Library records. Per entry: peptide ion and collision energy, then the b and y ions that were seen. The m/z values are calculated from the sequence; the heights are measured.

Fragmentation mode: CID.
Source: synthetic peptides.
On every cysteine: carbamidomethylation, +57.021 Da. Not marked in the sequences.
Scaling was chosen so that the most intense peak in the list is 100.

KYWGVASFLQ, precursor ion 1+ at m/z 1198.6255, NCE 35
pico 407.229 intens. 1 (y3+) / pico 478.245 intens. 3 (b3+)
pico 565.298 intens. 1 (y5+) / pico 634.335 intens. 13 (b5+)
pico 664.366 intens. 2 (y6+) / pico 705.372 intens. 15 (b6+)
pico 721.388 intens. 4 (y7+) / pico 792.404 intens. 11 (b7+)
pico 907.467 intens. 12 (y8+) / pico 939.472 intens. 42 (b8+)
pico 1052.556 intens. 100 (b9+) / pico 1070.531 intens. 9 (y9+)

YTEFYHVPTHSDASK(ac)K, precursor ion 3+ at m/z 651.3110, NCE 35
pico 238.147 intens. 2 (y4++) / pico 265.118 intens. 11 (b2+)
pico 317.218 intens. 2 (y2+) / pico 339.177 intens. 1 (y6++)
pico 394.161 intens. 6 (b3+) / pico 404.250 intens. 2 (y3+)
pico 407.706 intens. 11 (y7++) / pico 458.230 intens. 2 (y8++)
pico 475.287 intens. 18 (y4+) / pico 506.757 intens. 60 (y9++)
pico 519.240 intens. 2 (b8++) / pico 541.229 intens. 6 (b4+)
pico 556.291 intens. 21 (y10++) / pico 569.764 intens. 1 (b9++)
pico 590.314 intens. 10 (y5+) / pico 624.820 intens. 33 (y11++)
pico 638.293 intens. 16 (b10++) / pico 677.346 intens. 28 (y6+)
pico 681.809 intens. 6 (b11++) / pico 704.293 intens. 2 (b5+)
pico 706.352 intens. 41 (y12++) / pico 739.323 intens. 11 (b12++)
pico 774.841 intens. 6 (b13++) / pico 779.886 intens. 63 (y13++)
pico 814.405 intens. 5 (y7+) / pico 818.357 intens. 3 (b14++)
pico 841.352 intens. 11 (b6+) / pico 844.407 intens. 100 (y14++)
pico 894.931 intens. 19 (y15++) / pico 903.410 intens. 10 (b15++)
pico 915.453 intens. 1 (y8+) / pico 940.420 intens. 22 (b7+)
pico 1012.506 intens. 34 (y9+) / pico 1111.574 intens. 4 (y10+)
pico 1138.520 intens. 4 (b9+)

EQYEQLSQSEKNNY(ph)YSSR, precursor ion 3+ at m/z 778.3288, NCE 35
pico 258.108 intens. 4 (b2+) / pico 262.151 intens. 1 (y2+)
pico 349.183 intens. 8 (y3+) / pico 421.172 intens. 16 (b3+)
pico 435.163 intens. 4 (y6++) / pico 492.185 intens. 6 (y7++)
pico 512.246 intens. 36 (y4+) / pico 550.214 intens. 2 (b4+)
pico 556.232 intens. 24 (y8++) / pico 620.753 intens. 9 (y9++)
pico 664.269 intens. 76 (y10++) / pico 675.812 intens. 3 (b11++)
pico 728.299 intens. 15 (y11++) / pico 732.834 intens. 2 (b12++)
pico 755.276 intens. 33 (y5+) / pico 771.815 intens. 86 (y12++)
pico 791.357 intens. 3 (b6+) / pico 828.357 intens. 97 (y13++)
pico 869.319 intens. 6 (y6+) / pico 878.389 intens. 1 (b7+)
pico 892.386 intens. 45 (y14++) / pico 911.370 intens. 3 (b14++)
pico 956.907 intens. 51 (y15++) / pico 983.362 intens. 12 (y7+)
pico 992.902 intens. 2 (b15++) / pico 1006.448 intens. 2 (b8+)
pico 1038.439 intens. 100 (y16++) / pico 1093.480 intens. 2 (b9+)
pico 1111.457 intens. 1 (y8+) / pico 1222.522 intens. 1 (b10+)